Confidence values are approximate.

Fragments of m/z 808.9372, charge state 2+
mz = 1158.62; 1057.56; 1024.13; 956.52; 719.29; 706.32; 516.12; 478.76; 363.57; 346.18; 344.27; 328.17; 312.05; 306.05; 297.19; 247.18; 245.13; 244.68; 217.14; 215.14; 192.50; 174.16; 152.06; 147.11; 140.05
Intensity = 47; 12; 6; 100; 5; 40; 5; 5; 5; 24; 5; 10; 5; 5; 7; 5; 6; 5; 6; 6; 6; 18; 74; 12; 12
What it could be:
  MLTITTPASAAEIAAR (confidence 0.90)
Mods: none | Formula: C69H121N19O23S | Backbone bonds with an ion: 5 of 15 | Precursor neutral mass: 1615.860 Da | Order not fixed by the main ion series: M1-L2, P7-R16
Fragment annotation: 215.14: internal LT; 217.14: a2; 245.13: b2; 328.17: b3-H2O; 346.18: b3; 478.76: y10++; 956.52: y10; 1057.56: y11; 1158.62: y12

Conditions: Taxonomy: Caenorhabditis elegans. Sample details: material: whole worm lysate, RNA bait pulldown; time: gravid adult; medium: NGM plates with E. coli HB101. Digest: trypsin. Spectrometer: Q Exactive. Charge deconvolution was applied to those fragments whose charge was readable.